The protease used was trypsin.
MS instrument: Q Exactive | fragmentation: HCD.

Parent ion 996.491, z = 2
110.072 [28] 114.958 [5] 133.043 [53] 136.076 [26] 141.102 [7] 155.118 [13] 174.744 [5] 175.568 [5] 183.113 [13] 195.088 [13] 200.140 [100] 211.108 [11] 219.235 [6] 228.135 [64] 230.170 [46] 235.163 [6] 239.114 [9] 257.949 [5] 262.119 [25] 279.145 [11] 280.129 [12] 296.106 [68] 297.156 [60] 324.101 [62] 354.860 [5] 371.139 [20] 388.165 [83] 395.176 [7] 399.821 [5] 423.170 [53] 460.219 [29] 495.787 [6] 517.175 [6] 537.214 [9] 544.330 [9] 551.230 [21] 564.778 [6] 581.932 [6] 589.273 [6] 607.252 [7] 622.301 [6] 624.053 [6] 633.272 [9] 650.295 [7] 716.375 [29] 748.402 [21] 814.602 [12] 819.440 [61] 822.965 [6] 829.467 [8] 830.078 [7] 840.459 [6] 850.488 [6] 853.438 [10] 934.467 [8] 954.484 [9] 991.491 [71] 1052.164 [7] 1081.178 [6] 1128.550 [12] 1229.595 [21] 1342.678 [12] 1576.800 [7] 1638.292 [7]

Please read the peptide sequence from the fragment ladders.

With m/z 996.491 and charge 2+, the precursor has a neutral mass of 1990.967 Da.

y ladder from the C-terminus, baseline water + proton = 19.018:
y? 748.402: +729.384 = a stretch that the mass alone does not identify
y? 819.440: +71.038 = A
y? 934.467: +115.027 = D
y? 991.491: +57.024 = G
y? 1128.550: +137.059 = H
y? 1229.595: +101.045 = T
y? 1342.678: +113.083 = L/I
From the last y ion to the intact peptide (MH+): 649.30 = a stretch that the mass alone does not identify

The b-ion series, read from the N-terminus, with a start of 1.007 (one proton):
b2 228.135: +227.128 = a gap (could be A + R, or L/I + N, or Q + V, in either order)
b3 388.165: +160.030 = C(+57.02)
b4 551.230: +163.065 = Y
b5 650.295: +99.065 = V

What the steps support is <gap 227.128>C[Carbamidomethyl]YVLTHGDA<gap 729.384>; they leave the rest open. L is written for L/I.

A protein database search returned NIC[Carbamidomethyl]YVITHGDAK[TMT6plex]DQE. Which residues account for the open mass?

227.128: NI, 227.127 by calculation
729.384: K[TMT6plex]DQE, 729.386 by calculation
Peptide mass: 1990.962 Da (calculated).

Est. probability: 0.98
Fragment ions: 110.07: immonium H; 133.04: immonium C(cam); 136.08: immonium Y; 195.09: internal-HG; 200.14: a2; 211.11: b2-NH3; 228.14: b2; 230.17: whole tag; 239.11: internal-TH; 296.11: internal-C[Carbamidomethyl]Y-CO; 324.10: internal-C[Carbamidomethyl]Y; 371.14: b3-NH3; 388.17: b3; 423.17: internal-C[Carbamidomethyl]YV; 544.33: internal-DAK[TMT6plex]; 551.23: b4; 564.78: y8²⁺; 622.30: a5; 633.27: b5-NH3; 650.30: b5; 748.40: y4; 819.44: y5; 934.47: y6; 991.49: y7; 1128.55: y8; 1229.60: y9; 1342.68: y10